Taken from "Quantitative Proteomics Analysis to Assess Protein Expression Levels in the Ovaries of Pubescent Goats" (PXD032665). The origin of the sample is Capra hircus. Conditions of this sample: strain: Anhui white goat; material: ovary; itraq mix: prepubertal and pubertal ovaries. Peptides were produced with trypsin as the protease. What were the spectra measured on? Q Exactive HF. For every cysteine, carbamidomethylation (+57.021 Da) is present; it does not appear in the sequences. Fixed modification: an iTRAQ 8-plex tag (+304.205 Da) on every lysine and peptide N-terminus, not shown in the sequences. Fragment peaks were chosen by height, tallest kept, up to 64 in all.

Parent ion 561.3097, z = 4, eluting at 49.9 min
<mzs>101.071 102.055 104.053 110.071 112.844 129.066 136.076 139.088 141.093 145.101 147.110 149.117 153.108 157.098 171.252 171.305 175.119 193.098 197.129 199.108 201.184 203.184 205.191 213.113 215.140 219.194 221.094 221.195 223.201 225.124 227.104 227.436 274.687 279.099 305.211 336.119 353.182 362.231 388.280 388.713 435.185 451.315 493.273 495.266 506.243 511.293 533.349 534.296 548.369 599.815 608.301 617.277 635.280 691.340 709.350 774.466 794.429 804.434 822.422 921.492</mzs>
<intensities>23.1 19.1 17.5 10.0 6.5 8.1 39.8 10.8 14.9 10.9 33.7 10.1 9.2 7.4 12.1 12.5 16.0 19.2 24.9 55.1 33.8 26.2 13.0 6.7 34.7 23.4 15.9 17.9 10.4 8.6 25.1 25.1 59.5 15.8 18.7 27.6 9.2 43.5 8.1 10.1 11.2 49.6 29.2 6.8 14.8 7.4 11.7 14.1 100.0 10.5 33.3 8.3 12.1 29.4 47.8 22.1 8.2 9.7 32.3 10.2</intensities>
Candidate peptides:
1. GMN(deam)TLVGYDLVPEPK (very high, 99%)
Elemental formula: C87[13C]14H164N22[15N]2O30S
Precursor error: -3.5 ppm
Neutral mass: 2241.210 Da
Stretches of unproven order: G7-V11, P12-E13
Peaks accounted for: 102.055: E immonium; 104.053: M immonium; 136.076: Y immonium; 157.098: int(VG); 197.129: int(VP); 199.108: int(PE-28); 215.140: int(TL); 227.104: int(PE); 274.687: y2^2+; 279.099: int(YD); 305.211: intact tag; 336.119: int(GYD); 362.231: b1; 435.185: int(VGYD); 451.315: y1; 493.273: b2; 548.369: y2; 608.301: b3; 691.340: b4-18; 709.350: b4; 774.466: y4; 804.434: b5-18; 822.422: b5; 921.492: b6